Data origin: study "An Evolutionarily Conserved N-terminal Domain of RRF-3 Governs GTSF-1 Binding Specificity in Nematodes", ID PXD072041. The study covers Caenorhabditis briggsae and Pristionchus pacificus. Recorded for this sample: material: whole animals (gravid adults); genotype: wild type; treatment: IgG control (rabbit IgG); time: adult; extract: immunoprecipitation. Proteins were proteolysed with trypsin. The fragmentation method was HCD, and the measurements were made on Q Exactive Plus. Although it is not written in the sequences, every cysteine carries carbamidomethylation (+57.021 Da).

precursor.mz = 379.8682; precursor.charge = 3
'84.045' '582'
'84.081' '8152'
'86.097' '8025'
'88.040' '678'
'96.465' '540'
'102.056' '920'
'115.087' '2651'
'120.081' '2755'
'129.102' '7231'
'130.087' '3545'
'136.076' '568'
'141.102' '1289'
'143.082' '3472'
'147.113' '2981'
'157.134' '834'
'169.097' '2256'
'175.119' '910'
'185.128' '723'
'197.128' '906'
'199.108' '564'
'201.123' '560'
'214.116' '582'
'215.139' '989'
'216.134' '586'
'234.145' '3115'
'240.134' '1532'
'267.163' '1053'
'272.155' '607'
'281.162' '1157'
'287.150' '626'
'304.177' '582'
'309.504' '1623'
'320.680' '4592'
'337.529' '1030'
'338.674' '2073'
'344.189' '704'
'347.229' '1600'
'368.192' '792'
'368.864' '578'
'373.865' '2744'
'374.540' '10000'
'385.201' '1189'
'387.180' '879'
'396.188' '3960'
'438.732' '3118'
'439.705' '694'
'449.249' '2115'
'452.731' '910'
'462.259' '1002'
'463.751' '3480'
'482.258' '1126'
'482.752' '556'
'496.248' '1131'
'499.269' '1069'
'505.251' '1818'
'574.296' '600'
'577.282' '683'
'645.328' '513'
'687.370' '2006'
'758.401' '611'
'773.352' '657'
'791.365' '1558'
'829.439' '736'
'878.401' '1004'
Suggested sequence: FRKEDDISK
How sure: 0.99
Close rivals: n/a
Mods: none
Monoisotopic mass: 1136.5826 Da
Share of listed intensity explained: 50%
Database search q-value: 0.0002
Protein match: Cytochrome c oxidase subunit 4 (WBGene00274081, A0A2A6BMN4)
Position in protein: 70-78
Species: Pristionchus pacificus
Order not fixed by the main ion series: F1-R2, K3-E4
Ions assigned: 84.05 is E-H2O immonium, 84.08 is K-NH3 immonium, 86.10 is L/I immonium, 88.04 is D immonium, 102.06 is E immonium, 120.08 is F immonium, 129.10 is y1-H2O, 130.09 is y1-NH3, 147.11 is y1, 216.13 is y2-H2O, 234.15 is y2, 272.16 is b4-H2O^2+, 281.16 is b4^2+, 287.15 is b2-NH3, 304.18 is b2, 338.67 is b5^2+, 347.23 is y3, 373.87 is precursor-H2O^3+, 387.18 is b6-H2O^2+, 396.19 is b6^2+, 452.73 is b7^2+, 462.26 is y4, 496.25 is b8^2+, 577.28 is y5, 773.35 is b6-H2O, 791.37 is b6